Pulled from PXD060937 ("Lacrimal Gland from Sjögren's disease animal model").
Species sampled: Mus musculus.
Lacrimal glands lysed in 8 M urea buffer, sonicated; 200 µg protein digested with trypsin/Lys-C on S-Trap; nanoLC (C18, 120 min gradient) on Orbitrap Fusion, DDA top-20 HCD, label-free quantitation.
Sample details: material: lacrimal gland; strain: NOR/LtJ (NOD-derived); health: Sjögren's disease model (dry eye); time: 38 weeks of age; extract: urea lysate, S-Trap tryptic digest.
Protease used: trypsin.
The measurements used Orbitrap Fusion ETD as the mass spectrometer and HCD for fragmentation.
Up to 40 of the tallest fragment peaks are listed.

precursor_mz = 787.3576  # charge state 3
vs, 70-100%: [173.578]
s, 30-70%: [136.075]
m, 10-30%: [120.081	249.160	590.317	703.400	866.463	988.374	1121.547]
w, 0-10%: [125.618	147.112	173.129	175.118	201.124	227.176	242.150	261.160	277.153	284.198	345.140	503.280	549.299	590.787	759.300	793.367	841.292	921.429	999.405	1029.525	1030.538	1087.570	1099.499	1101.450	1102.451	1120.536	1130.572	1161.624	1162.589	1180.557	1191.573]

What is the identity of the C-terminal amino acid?
Lysine (K)

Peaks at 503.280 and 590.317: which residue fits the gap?
For a gap of 87.037, the match is serine (S), with residue mass 87.032.

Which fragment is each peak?
| m/z | ion |
|---|---|
| 147.112 | y1 |
| 503.280 | y4 |
| 590.317 | y5 |
| 703.400 | y6 |
| 866.463 | y7 |
| 1029.525 | y8 |
| 1130.572 | y9 |
| 841.292 | b7 |
| 988.374 | b8 |
| 1101.450 | b9 |
| 345.140 | int. SEQ |
| 759.300 | int. PHLC[+45.9877]DF |
| 120.081 | imm(F) |
| 136.075 | imm(Y) |
| 1102.451 | b9 M+1 |

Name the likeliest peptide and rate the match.
NDPHLC[+45.9877]DFIETYYLSEQVK, 99%

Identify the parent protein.
Ferritin heavy chain (Fth1, P09528), residues 126 to 144.

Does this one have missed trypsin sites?
No missed cleavages.

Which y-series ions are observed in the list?
y1, y4, y5, y6, y7, y8 and y9.

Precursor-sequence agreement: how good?
Error +0.4 ppm vs. calculated m/z 787.3573.